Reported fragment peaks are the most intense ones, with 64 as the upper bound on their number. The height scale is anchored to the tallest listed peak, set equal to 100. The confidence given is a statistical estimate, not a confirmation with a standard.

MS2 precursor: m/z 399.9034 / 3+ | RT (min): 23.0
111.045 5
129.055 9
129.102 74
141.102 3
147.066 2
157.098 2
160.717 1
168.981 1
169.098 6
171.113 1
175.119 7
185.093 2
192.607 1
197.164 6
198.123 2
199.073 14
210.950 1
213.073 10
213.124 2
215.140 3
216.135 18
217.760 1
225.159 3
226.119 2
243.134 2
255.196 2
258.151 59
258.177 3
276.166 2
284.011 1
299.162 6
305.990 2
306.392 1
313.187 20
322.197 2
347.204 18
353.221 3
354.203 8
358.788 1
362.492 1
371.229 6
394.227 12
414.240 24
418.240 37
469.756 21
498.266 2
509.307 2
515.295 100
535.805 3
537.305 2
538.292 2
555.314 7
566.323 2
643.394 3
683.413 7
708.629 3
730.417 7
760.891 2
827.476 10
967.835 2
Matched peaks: 175.119 (y1), 276.166 (y2), 347.204 (y3), 418.240 (y4), 515.295 (y5), 258.151 (y5++), 643.394 (y6), 322.197 (y6++), 730.417 (y7), 827.476 (y8), 414.240 (y8++), 371.229 (b3), 555.314 (b5), 683.413 (b6), 498.266 (y5-NH3), 469.756 (y9-H2O++), 225.159 (b2-NH3), 353.221 (b3-H2O), 354.203 (b3-NH3), 537.305 (b5-H2O), 538.292 (b5-NH3), 394.227 (p-NH3+++), 141.102 (int(PA-CO)), 157.098 (int(PS-CO)), 169.098 (int(PA)), 185.093 (int(PS)), 198.123 (int(SK-H2O)), 215.140 (int(IE-CO)), 216.135 (int(SK)), 243.134 (int(IE)), 313.187 (int(PSK))
First choice: KIEPSKPAATR
ID confidence: 99%
Modifications: none | Error: +0.5 ppm | Taxon: Homo sapiens | Neutral mass: 1196.688 Da | Order taken from the database: K1-E3

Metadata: The sample was obtained from Homo sapiens. Fragmentation was carried out by HCD.